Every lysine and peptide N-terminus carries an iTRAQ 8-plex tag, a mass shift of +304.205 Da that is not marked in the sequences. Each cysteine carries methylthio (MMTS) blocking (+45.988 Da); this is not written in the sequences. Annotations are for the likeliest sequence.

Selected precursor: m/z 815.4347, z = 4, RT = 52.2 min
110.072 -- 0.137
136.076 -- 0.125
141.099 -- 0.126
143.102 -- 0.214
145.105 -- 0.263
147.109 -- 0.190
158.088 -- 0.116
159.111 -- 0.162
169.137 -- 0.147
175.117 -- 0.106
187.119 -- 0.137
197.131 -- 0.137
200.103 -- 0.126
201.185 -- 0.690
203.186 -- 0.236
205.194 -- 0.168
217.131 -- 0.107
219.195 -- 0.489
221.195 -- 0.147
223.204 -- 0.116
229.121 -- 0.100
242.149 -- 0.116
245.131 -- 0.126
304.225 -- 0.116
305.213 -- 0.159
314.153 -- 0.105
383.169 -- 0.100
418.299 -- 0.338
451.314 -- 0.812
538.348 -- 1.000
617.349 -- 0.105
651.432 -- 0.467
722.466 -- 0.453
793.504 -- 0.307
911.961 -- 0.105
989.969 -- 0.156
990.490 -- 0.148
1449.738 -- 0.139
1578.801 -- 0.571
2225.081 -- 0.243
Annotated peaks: 200.103 = internal-QA | 242.149 = internal-IQ | 305.213 = whole tag | 418.299 = b1 | 451.314 = y1 | 538.348 = y2 | 617.349 = b8(2+) | 651.432 = y3 | 722.466 = y4 | 793.504 = y5 | 911.961 = b13(2+) | 989.969 = b15-18(2+) | 990.490 = b15-17(2+) | 1449.738 = b10 | 1578.801 = b11 | 2225.081 = b17
First choice: LTESINRDSEEPFSSVEIQAALSK
Probability: 90%
Mods: only the fixed ones | Formula: C127[13C]14H232N36[15N]2O49 | Monoisotopic mass: 3257.7241 Da | Mass error: -4.4 ppm | Cleavages seen: 11 of 23 | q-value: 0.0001 | Measured neutral mass: 3257.710 Da

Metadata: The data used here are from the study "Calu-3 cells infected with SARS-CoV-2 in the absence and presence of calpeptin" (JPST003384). Species of origin: Homo sapiens. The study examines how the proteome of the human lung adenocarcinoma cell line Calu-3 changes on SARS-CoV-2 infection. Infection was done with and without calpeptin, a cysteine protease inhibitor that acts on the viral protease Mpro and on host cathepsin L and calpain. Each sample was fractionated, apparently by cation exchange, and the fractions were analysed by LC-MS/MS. Sample conditions: strain: Calu-3; material: cells. Protease used: trypsin. The experiment used TripleTOF 5600 as its mass spectrometer.